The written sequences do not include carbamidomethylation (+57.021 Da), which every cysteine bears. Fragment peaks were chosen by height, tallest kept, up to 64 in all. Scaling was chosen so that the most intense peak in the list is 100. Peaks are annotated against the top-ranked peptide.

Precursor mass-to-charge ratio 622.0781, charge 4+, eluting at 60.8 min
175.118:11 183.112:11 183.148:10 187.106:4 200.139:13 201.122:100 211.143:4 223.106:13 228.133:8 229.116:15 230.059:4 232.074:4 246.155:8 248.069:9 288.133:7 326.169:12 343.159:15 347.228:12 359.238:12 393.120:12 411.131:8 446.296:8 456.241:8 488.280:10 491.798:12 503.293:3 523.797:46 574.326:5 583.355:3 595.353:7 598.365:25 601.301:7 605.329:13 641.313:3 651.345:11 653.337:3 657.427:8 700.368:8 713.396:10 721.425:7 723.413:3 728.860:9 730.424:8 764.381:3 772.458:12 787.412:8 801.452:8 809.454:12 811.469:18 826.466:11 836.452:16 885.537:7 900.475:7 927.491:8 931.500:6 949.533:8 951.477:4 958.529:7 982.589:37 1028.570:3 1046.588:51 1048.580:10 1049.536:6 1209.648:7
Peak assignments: y3 at 347.228, y4 at 446.296, y6 at 721.425, y7 at 836.452, y8 at 949.533, y9 at 1046.588, y9++ at 523.797, y10 at 1209.648, y10++ at 605.329, y12++ at 728.860, y13++ at 764.381, y16++ at 951.477, b2 at 229.116, b3 at 343.159, b4 at 456.241, b7 at 811.469, b8 at 958.529, y6-CH4SO at 657.427, y7-CH4SO at 772.458, y8-CH4SO at 885.537, y9-CH4SO at 982.589, y9-H2O at 1028.570, y9-CH4SO++ at 491.798, a2 at 201.122, internal PL-CO at 183.148, internal VS at 187.106, internal LN-CO at 200.139, internal PL at 211.143, internal LN at 228.133, internal CS-H2O at 230.059, internal AC at 232.074, internal CS at 248.069, internal PLD at 326.169, internal CSY-H2O at 393.120, internal CSY at 411.131, internal KINF at 503.293, internal PLDM(ox)K at 601.301, internal PLDM(ox)KV at 700.368
Best hit: DLNIKINFACSYPLDM(ox)KVSLK - confident
Explained intensity: 70%; Protein: Uromodulin (UMOD, P07911); Protein positions: 416-436

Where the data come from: The analysed material came from Homo sapiens. Sample conditions: material: urine; method: MStern blot, Q Exactive, 75 min gradient, DDA. Proteins were digested with trypsin. Fragmentation was carried out by HCD.